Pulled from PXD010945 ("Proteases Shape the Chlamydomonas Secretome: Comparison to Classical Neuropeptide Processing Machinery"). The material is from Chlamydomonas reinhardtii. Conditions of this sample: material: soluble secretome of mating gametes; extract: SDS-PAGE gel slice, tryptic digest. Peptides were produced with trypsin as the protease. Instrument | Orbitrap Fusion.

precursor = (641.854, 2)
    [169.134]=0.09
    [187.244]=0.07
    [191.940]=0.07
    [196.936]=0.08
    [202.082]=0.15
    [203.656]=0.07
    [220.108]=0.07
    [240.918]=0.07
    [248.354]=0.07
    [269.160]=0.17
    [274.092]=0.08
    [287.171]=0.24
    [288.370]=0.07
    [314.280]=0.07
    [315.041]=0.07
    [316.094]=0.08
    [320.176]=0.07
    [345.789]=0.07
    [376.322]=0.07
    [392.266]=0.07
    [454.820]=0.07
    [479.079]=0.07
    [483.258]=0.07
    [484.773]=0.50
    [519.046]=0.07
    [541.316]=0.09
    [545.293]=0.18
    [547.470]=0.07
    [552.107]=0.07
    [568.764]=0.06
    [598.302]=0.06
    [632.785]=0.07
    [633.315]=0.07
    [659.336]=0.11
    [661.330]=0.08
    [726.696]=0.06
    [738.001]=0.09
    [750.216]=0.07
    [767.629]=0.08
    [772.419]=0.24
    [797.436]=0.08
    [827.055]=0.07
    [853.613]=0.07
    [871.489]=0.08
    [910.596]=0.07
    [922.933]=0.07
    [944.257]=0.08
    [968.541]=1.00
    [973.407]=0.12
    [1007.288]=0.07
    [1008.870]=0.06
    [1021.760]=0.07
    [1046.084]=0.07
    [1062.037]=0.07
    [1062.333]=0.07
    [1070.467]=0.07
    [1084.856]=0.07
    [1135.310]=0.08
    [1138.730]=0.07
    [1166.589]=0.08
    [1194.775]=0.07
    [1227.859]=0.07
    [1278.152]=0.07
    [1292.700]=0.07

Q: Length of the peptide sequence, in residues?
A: The peptide has 13 residues.

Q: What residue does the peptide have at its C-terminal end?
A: K, lysine.

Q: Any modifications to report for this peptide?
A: No modifications to list.

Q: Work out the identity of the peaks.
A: 968.541 = y9; 484.773 = y9²⁺; 772.419 = y7; 545.293 = y5; 202.082 = b3; 659.336 = y6; 541.316 = y10²⁺; 871.489 = y8

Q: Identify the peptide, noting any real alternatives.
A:
1. GGSLPVINPATEK 0.99

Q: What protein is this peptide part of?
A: Aldehyde dehydrogenase domain-containing protein (CHLRE_13g605650v5, A8JAX9), residues 22 to 34.

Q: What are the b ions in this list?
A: b3.